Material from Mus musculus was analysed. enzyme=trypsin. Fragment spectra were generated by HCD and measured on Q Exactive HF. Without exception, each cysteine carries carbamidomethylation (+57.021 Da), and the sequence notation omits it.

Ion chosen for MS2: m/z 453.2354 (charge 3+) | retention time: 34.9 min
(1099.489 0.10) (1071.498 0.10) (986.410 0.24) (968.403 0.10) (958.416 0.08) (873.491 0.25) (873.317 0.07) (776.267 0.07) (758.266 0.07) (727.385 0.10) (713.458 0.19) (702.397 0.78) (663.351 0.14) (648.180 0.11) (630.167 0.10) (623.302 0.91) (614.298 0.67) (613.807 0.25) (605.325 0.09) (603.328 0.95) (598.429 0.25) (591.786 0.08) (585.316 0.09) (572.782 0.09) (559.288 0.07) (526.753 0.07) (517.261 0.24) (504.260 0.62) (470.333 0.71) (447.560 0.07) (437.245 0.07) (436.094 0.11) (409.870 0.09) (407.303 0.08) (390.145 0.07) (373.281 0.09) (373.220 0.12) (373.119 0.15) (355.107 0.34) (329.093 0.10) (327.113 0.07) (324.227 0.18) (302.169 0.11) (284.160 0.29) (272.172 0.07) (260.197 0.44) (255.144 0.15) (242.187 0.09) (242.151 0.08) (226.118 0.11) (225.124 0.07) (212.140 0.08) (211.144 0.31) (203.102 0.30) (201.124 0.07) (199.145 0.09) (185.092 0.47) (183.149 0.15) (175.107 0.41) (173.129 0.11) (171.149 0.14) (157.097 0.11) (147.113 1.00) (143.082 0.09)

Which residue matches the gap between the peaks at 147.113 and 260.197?
Observed difference: 113.084. Matching residue: leucine or isoleucine (L/I). Residue mass: 113.084.

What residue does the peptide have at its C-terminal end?
K, that is, lysine.

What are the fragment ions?
147.113 y1; 225.124 b2-NH3; 242.151 b2; 242.187 y2-H2O; 260.197 y2; 324.227 int(PLL); 373.281 y3; 436.094 int(CCD); 437.245 y7^2+; 447.560 precursor-NH3^3+; 470.333 y4; 517.261 y8^2+; 598.429 y5; 613.807 y10-H2O^2+; 614.298 y10-NH3^2+; 713.458 y6; 873.491 y7; 968.403 b8-NH3

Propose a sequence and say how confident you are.
LQT(-h2o)CCDKPLLK (0.90)

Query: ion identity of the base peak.
The peak at m/z 147.113 is y1: the last residue (K), charge 1+.

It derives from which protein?
Albumin (Alb, P07724), residues 299 to 309.